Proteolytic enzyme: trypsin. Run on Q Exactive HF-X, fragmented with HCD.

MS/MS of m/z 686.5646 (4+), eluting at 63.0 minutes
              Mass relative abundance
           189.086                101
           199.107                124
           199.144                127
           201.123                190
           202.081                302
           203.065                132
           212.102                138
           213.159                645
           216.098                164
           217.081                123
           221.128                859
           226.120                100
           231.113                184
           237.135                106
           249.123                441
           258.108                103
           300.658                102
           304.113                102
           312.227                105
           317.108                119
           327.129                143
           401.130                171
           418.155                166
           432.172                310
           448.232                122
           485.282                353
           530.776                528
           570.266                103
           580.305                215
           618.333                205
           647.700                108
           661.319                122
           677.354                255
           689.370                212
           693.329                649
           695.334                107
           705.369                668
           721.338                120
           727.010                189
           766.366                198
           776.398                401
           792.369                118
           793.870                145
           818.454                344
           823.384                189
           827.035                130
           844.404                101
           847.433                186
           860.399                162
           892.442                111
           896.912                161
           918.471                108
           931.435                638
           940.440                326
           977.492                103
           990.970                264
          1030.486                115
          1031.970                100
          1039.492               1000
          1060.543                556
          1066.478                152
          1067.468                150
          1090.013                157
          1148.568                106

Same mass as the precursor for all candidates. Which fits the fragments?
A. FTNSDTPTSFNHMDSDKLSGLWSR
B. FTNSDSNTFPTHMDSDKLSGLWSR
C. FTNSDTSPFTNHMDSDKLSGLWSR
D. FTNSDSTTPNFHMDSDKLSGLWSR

Final answer: A, FTNSDTPTSFNHMDSDKLSGLWSR.

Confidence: 0.99
Assigned peaks: 189.086 internal-TS, 199.107 internal-TP, 201.123 internal-LS, 202.081 internal-NS, 203.065 internal-SD, 216.098 internal-TN, 217.081 internal-DT, 221.128 a2, 231.113 b2-H2O, 249.123 b2, 304.113 internal-SDT, 317.108 internal-NSD, 418.155 internal-TNSD, 448.232 y3, 618.333 y5, 693.329 y18 3+, 705.369 y6, 727.010 y19 3+, 766.366 y13 2+, 818.454 y7, 823.384 y14 2+, 896.912 y15 2+, 931.435 y16-H2O 2+, 940.440 y16 2+, 990.970 y17 2+, 1030.486 y18-H2O 2+, 1039.492 y18 2+, 1090.013 y19 2+